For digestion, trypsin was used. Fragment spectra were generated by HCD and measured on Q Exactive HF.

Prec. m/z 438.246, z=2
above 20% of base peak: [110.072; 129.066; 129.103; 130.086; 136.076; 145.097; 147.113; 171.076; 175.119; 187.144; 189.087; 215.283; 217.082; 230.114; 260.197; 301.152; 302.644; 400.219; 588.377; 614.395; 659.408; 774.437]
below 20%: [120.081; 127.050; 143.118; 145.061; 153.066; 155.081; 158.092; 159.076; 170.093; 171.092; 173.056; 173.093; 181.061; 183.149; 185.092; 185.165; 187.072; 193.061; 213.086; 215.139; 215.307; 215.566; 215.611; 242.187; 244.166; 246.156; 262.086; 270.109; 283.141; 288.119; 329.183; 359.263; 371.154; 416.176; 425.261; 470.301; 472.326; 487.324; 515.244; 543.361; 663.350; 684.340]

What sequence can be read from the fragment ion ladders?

Precursor at m/z 438.246 and 2+, hence neutral mass 874.477 Da.

y-ion ladder, read starting at the C-terminus, from H2O plus a proton (19.018):
y1 147.113: +128.095 = K
y2 260.197: +113.084 = L/I
y3 359.263: +99.066 = V
y4 487.324: +128.061 = Q
y5 588.377: +101.053 = T
y6 659.408: +71.031 = A
y7 774.437: +115.029 = D
Mass difference, last y ion to MH+: 101.05 = T

b series | from N-terminus | start H+ (1.007):
b2 217.082: +216.075 = tentatively D + T, or E + S, order unknown
b3 288.119: +71.037 = A

The assignment is TDATQVLK, and calculation gives its mass as 874.476 Da. Note that the steps do not separate L from I.

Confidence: 99%
Peaks accounted for:
* 129.103 = y1-H2O
* 130.086 = y1-NH3
* 147.113 = y1
* 189.087 = a2
* 217.082 = b2
* 242.187 = y2-H2O
* 244.166 = y4(2+)
* 260.197 = y2
* 270.109 = b3-H2O
* 283.141 = internal ATQ-H2O
* 288.119 = b3
* 301.152 = internal ATQ
* 329.183 = internal TQV
* 359.263 = y3
* 371.154 = b4-H2O
* 400.219 = internal ATQV
* 416.176 = internal DATQ
* 470.301 = y4-NH3
* 487.324 = y4
* 588.377 = y5
* 659.408 = y6
* 774.437 = y7